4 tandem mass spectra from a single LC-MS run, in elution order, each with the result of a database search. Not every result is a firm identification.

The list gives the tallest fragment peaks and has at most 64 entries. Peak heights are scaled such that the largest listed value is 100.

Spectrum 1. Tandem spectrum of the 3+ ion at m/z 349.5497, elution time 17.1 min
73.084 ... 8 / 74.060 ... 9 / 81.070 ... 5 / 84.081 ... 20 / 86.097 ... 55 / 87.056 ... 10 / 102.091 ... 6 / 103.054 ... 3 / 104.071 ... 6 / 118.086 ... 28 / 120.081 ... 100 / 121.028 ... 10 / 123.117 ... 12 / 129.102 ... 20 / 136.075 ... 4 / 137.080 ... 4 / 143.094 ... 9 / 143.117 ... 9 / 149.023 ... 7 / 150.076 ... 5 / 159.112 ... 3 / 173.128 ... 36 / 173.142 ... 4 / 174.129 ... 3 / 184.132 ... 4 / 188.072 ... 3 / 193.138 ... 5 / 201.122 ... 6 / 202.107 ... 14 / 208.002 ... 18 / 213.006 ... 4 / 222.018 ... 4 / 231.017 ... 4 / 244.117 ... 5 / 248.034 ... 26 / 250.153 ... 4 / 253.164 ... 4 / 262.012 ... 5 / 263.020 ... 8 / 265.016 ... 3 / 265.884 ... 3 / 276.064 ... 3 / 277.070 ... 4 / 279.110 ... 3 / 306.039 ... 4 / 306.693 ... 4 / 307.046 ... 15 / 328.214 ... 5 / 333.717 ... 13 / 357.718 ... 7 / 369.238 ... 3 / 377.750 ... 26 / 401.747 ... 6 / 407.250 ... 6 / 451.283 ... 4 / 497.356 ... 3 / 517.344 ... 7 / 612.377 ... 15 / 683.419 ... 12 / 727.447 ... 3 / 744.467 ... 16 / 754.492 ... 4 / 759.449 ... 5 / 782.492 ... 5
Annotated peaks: y1 +V (118.086), b4 (497.356), b5 +D (612.377), b5^2 (306.693), b6 +A (683.419), b7 +V (782.492), y7-18 (759.449), b2-17 (253.164), a7 (754.492), K-17 immonium (84.081), L/I immonium (86.097), F immonium (120.081)
Peptide call: IRKVDAVFV (confidence 0.85) or none of these (confidence 0.15)
Modified residues: none; Monoisotopic mass: 1045.6284 Da; Residues the ladder does not order: I1-V4

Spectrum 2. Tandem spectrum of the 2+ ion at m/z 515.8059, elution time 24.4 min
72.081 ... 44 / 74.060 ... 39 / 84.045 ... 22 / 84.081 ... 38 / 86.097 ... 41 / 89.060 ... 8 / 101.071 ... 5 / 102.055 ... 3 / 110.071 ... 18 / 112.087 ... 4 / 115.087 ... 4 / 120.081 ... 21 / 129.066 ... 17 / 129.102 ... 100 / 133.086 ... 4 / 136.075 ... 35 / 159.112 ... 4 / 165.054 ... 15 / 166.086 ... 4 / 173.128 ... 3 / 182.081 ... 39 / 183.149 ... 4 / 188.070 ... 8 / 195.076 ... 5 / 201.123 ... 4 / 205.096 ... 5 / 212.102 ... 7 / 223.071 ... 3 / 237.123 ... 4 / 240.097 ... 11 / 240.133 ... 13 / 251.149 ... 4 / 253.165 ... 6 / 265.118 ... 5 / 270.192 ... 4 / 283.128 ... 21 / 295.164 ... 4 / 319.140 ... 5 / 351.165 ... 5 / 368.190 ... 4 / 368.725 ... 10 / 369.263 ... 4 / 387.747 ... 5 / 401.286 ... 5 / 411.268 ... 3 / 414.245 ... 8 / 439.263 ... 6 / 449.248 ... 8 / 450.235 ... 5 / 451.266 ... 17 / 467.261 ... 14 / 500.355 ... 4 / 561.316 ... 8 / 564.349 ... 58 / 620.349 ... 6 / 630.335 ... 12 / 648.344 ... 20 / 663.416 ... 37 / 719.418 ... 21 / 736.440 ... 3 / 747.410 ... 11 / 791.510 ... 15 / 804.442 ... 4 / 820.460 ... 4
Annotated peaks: y1 +Y (182.081), y2 +L (295.164), y3 +R (451.266), y4 +L (564.349), y5 +V (663.416), y6 +K (791.510), b2 +(-17.03)-QQ (240.097), b3 +K (368.190), b4 +V (467.261), b6 +LR (736.440), b6^2 (368.725), y6-17^2 (387.747), b2-17 (223.071), b3-17 (351.165), b4-18 (449.248), b4-17 (450.235), b6-17 (719.418), a1 (84.045), a2 (212.102), a4 (439.263), internal LR (270.192), V immonium (72.081), K-17 immonium (84.081), L/I immonium (86.097), Q immonium (101.071), R-17 immonium (112.087), Y immonium (136.075)
Peptide call: (-17.03)-QQKVLRLY (confidence 0.99)
Modified residues: cyclisation to pyroglutamate on the N-terminus; Monoisotopic mass: 1029.5971 Da; Residues the ladder does not order: Q1-Q2

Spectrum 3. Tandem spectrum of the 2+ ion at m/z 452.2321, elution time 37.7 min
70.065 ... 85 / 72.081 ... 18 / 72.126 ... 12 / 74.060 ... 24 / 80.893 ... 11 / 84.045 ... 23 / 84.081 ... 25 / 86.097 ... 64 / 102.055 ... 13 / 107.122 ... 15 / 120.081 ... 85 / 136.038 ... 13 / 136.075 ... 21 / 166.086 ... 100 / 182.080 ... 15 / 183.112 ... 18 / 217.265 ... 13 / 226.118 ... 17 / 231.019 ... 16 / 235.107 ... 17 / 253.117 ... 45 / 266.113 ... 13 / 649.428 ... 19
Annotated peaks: none made
Peptide call: no peptide assigned

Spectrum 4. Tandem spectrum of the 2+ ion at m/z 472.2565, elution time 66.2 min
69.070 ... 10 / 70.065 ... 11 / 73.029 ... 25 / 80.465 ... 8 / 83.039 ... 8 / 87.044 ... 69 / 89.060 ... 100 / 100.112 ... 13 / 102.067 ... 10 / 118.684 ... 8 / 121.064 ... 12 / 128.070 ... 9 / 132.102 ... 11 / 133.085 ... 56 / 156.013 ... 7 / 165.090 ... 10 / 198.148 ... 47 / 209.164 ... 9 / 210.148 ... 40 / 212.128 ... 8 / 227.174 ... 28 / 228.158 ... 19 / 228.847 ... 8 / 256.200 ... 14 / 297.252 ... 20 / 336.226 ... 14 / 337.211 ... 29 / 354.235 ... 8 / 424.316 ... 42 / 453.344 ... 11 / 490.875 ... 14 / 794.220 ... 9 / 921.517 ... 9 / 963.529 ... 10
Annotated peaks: none made
Peptide call: unassigned

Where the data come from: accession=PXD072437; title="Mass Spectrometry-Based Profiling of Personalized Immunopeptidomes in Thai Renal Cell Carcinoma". Organism of origin: Homo sapiens. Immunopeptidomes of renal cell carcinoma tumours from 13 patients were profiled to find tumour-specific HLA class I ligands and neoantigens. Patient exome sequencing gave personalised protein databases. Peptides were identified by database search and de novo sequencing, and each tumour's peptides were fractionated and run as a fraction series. The sample: material: kidney tumour tissue; clinical group: renal cell carcinoma; extract: HLA class I immunopeptides (W6/32 immunoprecipitation); fraction: 3. The samples were not digested with a protease. Which instrument? Q Exactive HF.